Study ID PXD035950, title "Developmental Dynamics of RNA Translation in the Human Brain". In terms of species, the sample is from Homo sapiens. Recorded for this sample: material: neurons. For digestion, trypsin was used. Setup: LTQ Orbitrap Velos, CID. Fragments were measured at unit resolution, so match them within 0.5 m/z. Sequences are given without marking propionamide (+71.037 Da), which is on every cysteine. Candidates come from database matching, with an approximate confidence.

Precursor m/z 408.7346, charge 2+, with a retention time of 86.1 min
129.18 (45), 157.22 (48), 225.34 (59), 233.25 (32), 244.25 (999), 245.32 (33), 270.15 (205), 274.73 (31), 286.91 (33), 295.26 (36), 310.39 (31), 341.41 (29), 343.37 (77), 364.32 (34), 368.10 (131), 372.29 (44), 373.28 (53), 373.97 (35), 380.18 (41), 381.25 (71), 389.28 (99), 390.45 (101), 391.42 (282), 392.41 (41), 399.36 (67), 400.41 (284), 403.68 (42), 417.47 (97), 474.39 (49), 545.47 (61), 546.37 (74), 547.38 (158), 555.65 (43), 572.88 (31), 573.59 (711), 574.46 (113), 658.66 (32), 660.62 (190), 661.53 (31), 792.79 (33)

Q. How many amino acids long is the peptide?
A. Residue count: 9.

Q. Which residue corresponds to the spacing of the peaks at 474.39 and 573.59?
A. Observed difference: 99.20. Matching residue: valine (V). Residue mass: 99.07.

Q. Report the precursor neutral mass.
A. 815.455 Da = 2 × (m/z − 1.00728).

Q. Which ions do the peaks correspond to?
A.
b2: 157.22
y3: 244.25
b3: 270.15
y4: 343.37
b4-H2O: 399.36
b4: 417.47
b5: 474.39
a6: 545.47
y6: 547.38
b6: 573.59
b6 13C: 574.46
y7: 660.62
y7 13C: 661.53

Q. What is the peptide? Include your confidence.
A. GVLFGVPGA (prob. 0.99)

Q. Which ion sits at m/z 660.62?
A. That's y7 at m/z 660.62, in other words the last 7 residues (LFGVPGA), charge 1+.